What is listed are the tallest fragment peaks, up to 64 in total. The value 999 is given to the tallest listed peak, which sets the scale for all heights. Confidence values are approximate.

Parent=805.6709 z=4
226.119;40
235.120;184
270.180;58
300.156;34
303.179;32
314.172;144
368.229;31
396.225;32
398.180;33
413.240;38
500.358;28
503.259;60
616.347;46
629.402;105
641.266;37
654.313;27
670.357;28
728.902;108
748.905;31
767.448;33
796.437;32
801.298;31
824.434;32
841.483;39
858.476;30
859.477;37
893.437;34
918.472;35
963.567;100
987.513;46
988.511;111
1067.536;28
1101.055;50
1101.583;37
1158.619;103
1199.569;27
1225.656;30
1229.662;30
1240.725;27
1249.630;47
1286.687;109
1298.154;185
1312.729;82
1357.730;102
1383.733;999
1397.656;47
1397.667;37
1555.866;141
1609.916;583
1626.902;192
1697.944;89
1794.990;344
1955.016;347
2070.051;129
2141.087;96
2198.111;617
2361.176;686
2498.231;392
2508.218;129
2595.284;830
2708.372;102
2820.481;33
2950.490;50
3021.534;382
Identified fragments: y24+ = 2595.284; y22+ = 2361.176; y21+ = 2198.111; y23+ = 2498.231; y28+ = 3021.534; y18+ = 1955.016; y17+ = 1794.990; y15+ = 1626.902; y24++ = 1298.154; PH internal = 235.120; AEL internal = 314.172; y14+ = 1555.866; y19+ = 2070.051; y11+ = 1286.687; y13++ = 728.902; y5+ = 629.402; y12+ = 1357.730; y25+ = 2708.372; y20+ = 2141.087; y16+ = 1697.944; b3+ = 270.180; y27+ = 2950.490; y23++ = 1249.630; y7+ = 841.483; VAEL internal = 413.240; PHYGAD internal = 641.266; VAE internal = 300.156; PHY internal = 398.180; y4+ = 500.358; y12-H2O++ = 670.357
Matches:
#1 VVAELLPHYGADC(+57.02)PAAVVAMASRPDELVLR (0.99)
PTMs: carbamidomethylation on C13; Calculated monoisotopic mass: 3218.6580 Da; Mass error: -1.1 ppm; Bonds covered: 20 of 29; Source protein: Precorrin-4 C(11)-methyltransferase (cobM, A0ABY3Z4L9); Protein's organism: Streptomyces rimosus; Measured neutral mass: 3218.654 Da

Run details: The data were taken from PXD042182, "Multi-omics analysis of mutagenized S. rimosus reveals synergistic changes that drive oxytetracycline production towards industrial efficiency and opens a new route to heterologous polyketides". Organism(s): Streptomyces rimosus subsp. rimosus. Experimental condition: material: cells. The protein sample was treated with trypsin for digestion. Acquisition instrument: Q Exactive HF. Multiply charged fragments may be listed at their singly charged m/z, since the data were charge-deconvoluted.